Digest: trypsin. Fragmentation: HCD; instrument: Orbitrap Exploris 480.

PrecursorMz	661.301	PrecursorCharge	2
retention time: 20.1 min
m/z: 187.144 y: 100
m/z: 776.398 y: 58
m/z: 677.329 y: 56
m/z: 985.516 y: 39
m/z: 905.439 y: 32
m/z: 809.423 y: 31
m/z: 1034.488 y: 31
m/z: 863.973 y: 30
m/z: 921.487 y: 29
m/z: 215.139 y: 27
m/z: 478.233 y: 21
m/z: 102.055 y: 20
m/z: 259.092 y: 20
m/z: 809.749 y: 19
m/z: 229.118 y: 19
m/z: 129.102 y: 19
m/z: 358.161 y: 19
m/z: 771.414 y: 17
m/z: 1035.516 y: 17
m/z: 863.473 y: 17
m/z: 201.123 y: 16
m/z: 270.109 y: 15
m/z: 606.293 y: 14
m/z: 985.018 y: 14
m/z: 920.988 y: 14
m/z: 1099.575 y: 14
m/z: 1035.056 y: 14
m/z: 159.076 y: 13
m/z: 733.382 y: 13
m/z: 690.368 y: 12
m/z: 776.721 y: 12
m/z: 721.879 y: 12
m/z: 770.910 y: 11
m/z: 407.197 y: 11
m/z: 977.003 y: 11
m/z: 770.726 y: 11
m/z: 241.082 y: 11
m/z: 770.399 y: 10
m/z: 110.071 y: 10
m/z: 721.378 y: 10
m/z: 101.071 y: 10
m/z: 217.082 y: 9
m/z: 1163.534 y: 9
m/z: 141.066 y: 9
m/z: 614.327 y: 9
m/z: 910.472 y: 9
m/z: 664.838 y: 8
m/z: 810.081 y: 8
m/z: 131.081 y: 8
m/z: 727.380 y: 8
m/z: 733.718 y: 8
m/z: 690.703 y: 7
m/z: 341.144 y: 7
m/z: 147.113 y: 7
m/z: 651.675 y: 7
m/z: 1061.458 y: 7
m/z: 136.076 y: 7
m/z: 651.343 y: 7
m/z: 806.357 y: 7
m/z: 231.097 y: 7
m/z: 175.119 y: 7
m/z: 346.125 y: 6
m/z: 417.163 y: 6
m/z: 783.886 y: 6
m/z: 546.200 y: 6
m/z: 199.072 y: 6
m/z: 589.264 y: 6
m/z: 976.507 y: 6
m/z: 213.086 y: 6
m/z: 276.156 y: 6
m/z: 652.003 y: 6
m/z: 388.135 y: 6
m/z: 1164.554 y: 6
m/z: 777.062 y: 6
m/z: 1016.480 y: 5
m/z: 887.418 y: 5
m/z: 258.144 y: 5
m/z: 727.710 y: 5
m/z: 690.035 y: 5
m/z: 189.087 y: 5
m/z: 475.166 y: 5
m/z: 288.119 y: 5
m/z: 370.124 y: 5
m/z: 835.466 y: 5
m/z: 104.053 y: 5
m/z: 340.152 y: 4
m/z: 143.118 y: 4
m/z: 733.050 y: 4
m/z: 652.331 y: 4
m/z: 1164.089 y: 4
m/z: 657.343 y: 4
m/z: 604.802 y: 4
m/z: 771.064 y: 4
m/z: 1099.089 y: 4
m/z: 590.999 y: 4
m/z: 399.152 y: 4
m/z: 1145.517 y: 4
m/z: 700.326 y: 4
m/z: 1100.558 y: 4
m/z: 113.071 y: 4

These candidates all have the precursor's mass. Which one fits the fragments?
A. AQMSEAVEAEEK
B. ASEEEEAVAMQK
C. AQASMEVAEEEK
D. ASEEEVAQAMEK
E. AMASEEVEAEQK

D: ASEEEVAQAMEK. Count the b and y ions that match: 2 for A, 9 for B, 2 for C, 14 for D and 1 for E.

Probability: 0.99
Fragment annotation: 101.07 (immonium Q), 102.06 (immonium E), 104.05 (immonium M), 129.10 (y1-H2O), 131.08 (a2), 141.07 (b2-H2O), 147.11 (y1), 159.08 (b2), 258.14 (y2-H2O), 270.11 (b3-H2O), 276.16 (y2), 288.12 (b3), 340.15 (internal-EEV-H2O), 346.13 (internal-SEE), 358.16 (internal-EEV), 370.12 (internal-EEE-H2O), 388.14 (internal-EEE), 399.15 (b4-H2O), 407.20 (y3), 417.16 (b4), 475.17 (internal-SEEE), 478.23 (y4), 546.20 (b5), 589.26 (y5-NH3), 606.29 (y5), 677.33 (y6), 776.40 (y7), 905.44 (y8), 1016.48 (y9-H2O), 1034.49 (y9), 1145.52 (y10-H2O), 1163.53 (y10)